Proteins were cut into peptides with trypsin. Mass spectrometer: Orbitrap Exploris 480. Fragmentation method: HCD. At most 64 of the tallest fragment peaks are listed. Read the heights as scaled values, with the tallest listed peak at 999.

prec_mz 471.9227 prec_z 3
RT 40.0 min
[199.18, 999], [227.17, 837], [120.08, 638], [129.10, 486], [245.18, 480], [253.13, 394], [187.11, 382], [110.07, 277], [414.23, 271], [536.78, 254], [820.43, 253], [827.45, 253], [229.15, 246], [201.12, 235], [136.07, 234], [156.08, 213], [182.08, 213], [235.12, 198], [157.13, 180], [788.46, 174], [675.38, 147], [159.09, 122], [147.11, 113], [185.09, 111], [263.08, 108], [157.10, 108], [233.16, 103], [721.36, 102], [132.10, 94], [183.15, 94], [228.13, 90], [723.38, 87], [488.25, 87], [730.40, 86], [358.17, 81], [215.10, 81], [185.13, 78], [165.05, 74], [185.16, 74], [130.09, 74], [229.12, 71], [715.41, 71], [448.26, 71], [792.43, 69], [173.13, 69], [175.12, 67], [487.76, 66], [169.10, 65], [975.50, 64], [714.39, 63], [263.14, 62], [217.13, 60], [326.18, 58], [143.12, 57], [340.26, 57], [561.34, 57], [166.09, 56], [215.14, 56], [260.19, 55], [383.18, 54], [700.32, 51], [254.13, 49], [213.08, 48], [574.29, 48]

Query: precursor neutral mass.
The expression (m/z − 1.00728) × 3 evaluates to 1412.746 Da.

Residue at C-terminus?
Histidine (H).

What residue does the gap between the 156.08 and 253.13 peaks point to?
That is a gap of 97.05, so it matches proline (P) (residue mass 97.05).

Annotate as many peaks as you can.
156.08	y1
253.13	y2
383.18	y6++
975.50	y8
488.25	y8++
536.78	y9++
227.17	b2
235.12	y2-H2O
199.18	a2
574.29	int PPLHE
721.36	int PPLHEF
723.38	int PLHEFV
110.07	imm(H)
120.08	imm(F)

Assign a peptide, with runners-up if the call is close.
  LLDPPLHEFVPH 99%

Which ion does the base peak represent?
The peak at m/z 199.18 comes from a2, that is, the first 2 residues (LL), charge 1+, minus CO.

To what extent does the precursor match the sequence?
Calculated m/z 471.9224 implies an error of +0.7 ppm.